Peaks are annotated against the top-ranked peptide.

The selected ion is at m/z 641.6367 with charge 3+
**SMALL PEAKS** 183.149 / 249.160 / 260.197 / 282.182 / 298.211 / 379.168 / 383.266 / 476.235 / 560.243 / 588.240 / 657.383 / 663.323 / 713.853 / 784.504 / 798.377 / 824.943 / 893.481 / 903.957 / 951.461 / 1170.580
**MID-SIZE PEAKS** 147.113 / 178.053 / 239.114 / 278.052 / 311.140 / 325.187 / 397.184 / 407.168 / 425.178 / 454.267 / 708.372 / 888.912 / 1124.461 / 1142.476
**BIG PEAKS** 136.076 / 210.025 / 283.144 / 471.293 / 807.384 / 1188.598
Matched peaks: 147.113 -> y1 +K, 260.197 -> y2 +L, 471.293 -> y4 +PN, 1188.598 -> y11, 663.323 -> y12++ +H, 713.853 -> y13++ +T, 311.140 -> b2 +FY, 454.267 -> y4-NH3, 1170.580 -> y11-H2O, 798.377 -> y15-NH3++, 283.144 -> a2, 239.114 -> internal TH, 325.187 -> internal PNL, 425.178 -> internal GETH, 136.076 -> imm Y
Call: FYGETHPTSDMSVPNLK [secure]
Modified residues: none
Calculated monoisotopic mass: 1921.8880 Da
Precursor mass error: +0.1 ppm
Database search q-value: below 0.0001
Protein: Putative serine protease K12H4.7 (K12H4.7, P34528)
Location: 135-151
Species: Caenorhabditis elegans
Residues the ladder does not order: F1-Y2, G3-E4, P7-V13, P14-N15

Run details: Derived from Caenorhabditis elegans. Sample details: material: whole worms; extract: tryptic digest of worm lysate. The peptides result from digestion with trypsin. Instrument used: Q Exactive.